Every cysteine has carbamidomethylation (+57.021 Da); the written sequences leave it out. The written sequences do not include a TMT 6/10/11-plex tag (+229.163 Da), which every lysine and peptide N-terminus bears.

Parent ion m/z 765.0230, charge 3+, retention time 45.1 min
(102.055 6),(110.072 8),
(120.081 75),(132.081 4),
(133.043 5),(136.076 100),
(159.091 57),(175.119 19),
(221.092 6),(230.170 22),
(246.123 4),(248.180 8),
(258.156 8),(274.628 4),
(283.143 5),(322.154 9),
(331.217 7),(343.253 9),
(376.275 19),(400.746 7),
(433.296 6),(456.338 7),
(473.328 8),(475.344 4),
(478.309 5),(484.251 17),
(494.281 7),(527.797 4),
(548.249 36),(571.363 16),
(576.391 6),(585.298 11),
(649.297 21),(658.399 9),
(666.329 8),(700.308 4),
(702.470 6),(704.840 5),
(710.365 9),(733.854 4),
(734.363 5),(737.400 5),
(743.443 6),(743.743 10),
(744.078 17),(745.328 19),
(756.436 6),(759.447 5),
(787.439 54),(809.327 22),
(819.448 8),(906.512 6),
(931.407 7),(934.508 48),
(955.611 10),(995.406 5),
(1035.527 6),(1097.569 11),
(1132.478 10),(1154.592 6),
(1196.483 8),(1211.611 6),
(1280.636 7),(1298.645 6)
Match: IIDSEFYGGSWCTPEM(+15.99)R
How sure: secure, 99%
Alternatives: none found
Modified residues: oxidation on M16
Theoretical neutral mass: 2292.0394 Da
Bonds covered: 15 of 16
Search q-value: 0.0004
Interpreted peaks:
m/z 136.08: immonium Y
m/z 120.08: immonium F
m/z 159.09: immonium W
m/z 787.44: b5
m/z 934.51: b6
m/z 548.25: y4
m/z 809.33: y6
m/z 230.17: whole tag
m/z 649.30: y5
m/z 745.33: y6-CH4SO
m/z 175.12: y1
m/z 484.25: y4-CH4SO
m/z 571.36: b3
m/z 585.30: y5-CH4SO
m/z 1097.57: b7
m/z 1132.48: y10-CH4SO
m/z 343.25: b1
m/z 658.40: b4
m/z 322.15: y2
m/z 258.16: y2-CH4SO
m/z 1196.48: y10
m/z 931.41: y7-CH4SO
m/z 1280.64: b10-H2O
m/z 456.34: b2
m/z 1211.61: b9
m/z 906.51: a6
m/z 1298.65: b10
m/z 221.09: int(YG)
m/z 1154.59: b8
m/z 102.06: immonium E
m/z 759.45: a5
m/z 995.41: y7
m/z 133.04: immonium C(cam)
m/z 274.63: y4^2

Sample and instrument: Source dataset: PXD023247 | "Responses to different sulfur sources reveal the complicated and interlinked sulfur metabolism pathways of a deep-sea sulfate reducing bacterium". organism=Oceanidesulfovibrio marinus. The sample: run type: fraction series; strain: CS1; material: cells. The proteins had been digested by trypsin. Spectra were recorded on Q Exactive Plus using HCD fragmentation.